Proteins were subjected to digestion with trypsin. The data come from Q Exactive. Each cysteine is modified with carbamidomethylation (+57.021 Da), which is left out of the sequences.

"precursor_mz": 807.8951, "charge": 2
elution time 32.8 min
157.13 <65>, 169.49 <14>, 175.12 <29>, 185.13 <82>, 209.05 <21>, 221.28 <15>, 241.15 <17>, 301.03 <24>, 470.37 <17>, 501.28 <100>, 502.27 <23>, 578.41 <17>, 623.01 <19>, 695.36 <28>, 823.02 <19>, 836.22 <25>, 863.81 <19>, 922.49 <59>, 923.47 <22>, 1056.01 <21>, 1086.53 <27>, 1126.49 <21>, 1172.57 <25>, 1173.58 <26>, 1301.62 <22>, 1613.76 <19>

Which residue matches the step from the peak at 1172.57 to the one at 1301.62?
That is a gap of 129.05, so it matches glutamate (E) (residue mass 129.04).

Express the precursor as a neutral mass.
The calculation (m/z − 1.00728) × 2 returns 1613.776 Da.

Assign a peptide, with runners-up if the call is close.
ALEESYLNGHPTQR [99%]

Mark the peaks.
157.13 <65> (a2), 169.49 <14> (none), 175.12 <29> (y1), 185.13 <82> (b2), 209.05 <21> (none), 221.28 <15> (none), 241.15 <17> (none), 301.03 <24> (none), 470.37 <17> (none), 501.28 <100> (y4), 502.27 <23> (none), 578.41 <17> (none), 623.01 <19> (none), 695.36 <28> (y6), 823.02 <19> (none), 836.22 <25> (none), 863.81 <19> (none), 922.49 <59> (y8), 923.47 <22> (none), 1056.01 <21> (none), 1086.53 <27> (none), 1126.49 <21> (none), 1172.57 <25> (y10), 1173.58 <26> (y10 M+1), 1301.62 <22> (y11), 1613.76 <19> (none)

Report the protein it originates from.
Cysteine desulfurase IscS (iscS, A0A0K2GIC1), residues 284 to 297.

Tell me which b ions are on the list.
b2.

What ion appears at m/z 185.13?
It is b2 at m/z 185.13: the first 2 residues (AL), charge 1+.